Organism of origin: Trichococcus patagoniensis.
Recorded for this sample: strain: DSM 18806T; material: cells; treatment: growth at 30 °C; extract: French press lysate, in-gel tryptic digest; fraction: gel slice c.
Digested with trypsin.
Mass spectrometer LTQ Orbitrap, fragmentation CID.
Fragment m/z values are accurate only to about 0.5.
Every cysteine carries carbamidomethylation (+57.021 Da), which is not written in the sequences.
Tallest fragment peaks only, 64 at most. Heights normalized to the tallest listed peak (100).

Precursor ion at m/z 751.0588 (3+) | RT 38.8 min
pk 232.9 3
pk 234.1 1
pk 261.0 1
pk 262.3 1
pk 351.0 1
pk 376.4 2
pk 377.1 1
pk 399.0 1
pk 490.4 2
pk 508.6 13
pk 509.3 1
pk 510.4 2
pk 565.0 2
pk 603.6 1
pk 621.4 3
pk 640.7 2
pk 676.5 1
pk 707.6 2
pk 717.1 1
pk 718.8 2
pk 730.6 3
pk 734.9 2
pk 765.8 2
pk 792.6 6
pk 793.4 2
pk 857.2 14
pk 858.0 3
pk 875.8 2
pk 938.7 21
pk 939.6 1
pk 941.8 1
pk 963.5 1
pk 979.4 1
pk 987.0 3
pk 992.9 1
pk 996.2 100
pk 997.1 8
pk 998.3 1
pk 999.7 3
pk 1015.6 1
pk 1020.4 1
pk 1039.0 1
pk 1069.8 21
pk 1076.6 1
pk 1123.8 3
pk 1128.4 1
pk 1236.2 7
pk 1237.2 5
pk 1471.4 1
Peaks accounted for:
* 490.4 = y4
* 508.6 = y9²⁺
* 565.0 = y10²⁺
* 621.4 = y11²⁺
* 792.6 = y14²⁺
* 857.2 = y15²⁺
* 938.7 = y16²⁺
* 996.2 = y17²⁺
* 1069.8 = y18²⁺
* 1123.8 = b9
Putative peptide: IFDYEDVQLIPNKSVVESR
Estimated confidence: confident, 99%
Molecular formula: C101H159N25O33; Precursor mass error: +0.6 ppm; Backbone bonds with an ion: 9 of 18; Protein match: GMP reductase (guaC, A0A2T5IK28); Species: Trichococcus patagoniensis; Measured neutral mass: 2250.155 Da